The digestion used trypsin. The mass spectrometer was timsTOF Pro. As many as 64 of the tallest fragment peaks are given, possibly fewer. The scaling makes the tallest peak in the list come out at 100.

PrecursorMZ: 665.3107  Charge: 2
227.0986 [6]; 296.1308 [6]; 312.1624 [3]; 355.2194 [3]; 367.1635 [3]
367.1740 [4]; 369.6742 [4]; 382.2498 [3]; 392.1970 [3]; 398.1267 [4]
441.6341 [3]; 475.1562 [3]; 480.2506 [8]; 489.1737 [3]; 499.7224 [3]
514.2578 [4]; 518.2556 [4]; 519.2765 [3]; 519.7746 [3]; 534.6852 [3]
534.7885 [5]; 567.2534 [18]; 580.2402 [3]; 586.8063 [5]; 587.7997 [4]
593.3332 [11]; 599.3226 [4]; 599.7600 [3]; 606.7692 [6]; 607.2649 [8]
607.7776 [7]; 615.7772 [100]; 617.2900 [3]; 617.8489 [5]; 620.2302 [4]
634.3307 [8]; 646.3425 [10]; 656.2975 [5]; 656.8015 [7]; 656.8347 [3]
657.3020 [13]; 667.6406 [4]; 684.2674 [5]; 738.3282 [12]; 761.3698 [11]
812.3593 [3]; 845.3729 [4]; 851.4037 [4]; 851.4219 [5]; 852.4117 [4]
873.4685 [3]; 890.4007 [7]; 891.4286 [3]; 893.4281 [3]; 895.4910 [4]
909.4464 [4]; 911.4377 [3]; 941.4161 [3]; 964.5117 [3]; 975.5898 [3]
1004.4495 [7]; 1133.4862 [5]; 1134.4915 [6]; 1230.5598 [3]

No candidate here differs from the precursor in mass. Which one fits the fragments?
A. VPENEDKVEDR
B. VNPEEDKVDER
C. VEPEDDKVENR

The answer is A.

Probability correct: 0.99
Labelled peaks:
m/z 227.10: internal PE
m/z 518.26: y4
m/z 567.25: y9(2+)
m/z 606.77: y10-18(2+)
m/z 607.26: y10-17(2+)
m/z 615.78: y10(2+)
m/z 646.34: y5
m/z 656.30: parent-18(2+)
m/z 656.80: parent-17(2+)
m/z 684.27: b6
m/z 761.37: y6
m/z 812.36: b7
m/z 890.40: y7
m/z 893.43: b8-18
m/z 911.44: b8
m/z 1004.45: y8
m/z 1133.49: y9
m/z 1134.49: y9 isotope
m/z 1230.56: y10